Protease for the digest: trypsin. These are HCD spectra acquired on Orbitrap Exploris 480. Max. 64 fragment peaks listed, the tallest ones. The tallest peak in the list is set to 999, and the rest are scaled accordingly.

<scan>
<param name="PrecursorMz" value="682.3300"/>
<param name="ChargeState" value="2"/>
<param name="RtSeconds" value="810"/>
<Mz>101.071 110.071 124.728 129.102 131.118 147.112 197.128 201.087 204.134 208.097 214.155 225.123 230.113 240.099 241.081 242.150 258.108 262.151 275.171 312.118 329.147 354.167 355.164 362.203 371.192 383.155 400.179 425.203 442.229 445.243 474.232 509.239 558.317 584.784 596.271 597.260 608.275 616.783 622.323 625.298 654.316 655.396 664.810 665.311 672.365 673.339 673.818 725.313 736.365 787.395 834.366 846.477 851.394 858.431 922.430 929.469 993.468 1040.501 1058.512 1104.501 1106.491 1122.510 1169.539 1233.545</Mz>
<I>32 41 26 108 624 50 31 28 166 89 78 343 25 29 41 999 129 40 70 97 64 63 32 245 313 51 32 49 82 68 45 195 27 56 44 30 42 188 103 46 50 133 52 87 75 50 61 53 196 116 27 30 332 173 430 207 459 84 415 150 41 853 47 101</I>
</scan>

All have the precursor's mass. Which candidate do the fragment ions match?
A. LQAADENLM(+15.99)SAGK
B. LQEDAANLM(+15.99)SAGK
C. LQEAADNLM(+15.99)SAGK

Option C. Matched b and y ions by option: 9 for A, 11 for B and 14 for C.

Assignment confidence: 99%
Ion assignments:
- immonium Q, 101.07
- y1-H2O, 129.10
- y1, 147.11
- internal-EA, 201.09
- y2, 204.13
- a2, 214.16
- b2-NH3, 225.12
- internal-QE-CO, 230.11
- internal-QE-H2O, 240.10
- b2, 242.15
- internal-QE, 258.11
- y3, 275.17
- internal-QEA, 329.15
- b3-NH3, 354.17
- y4, 362.20
- b3, 371.19
- internal-QEAA, 400.18
- b4-NH3, 425.20
- b4, 442.23
- y5-CH4SO, 445.24
- y5, 509.24
- y12-H2O++, 616.78
- y6, 622.32
- y7-CH4SO, 672.37
- precursor-NH3++, 673.82
- b7-NH3, 725.31
- y7, 736.37
- y8-CH4SO, 787.40
- y8-NH3, 834.37
- y8, 851.39
- y9-CH4SO, 858.43
- y9, 922.43
- y10-CH4SO, 929.47
- y10, 993.47
- y11-CH4SO, 1058.51
- y11-H2O, 1104.50
- y11, 1122.51
- y12-NH3, 1233.55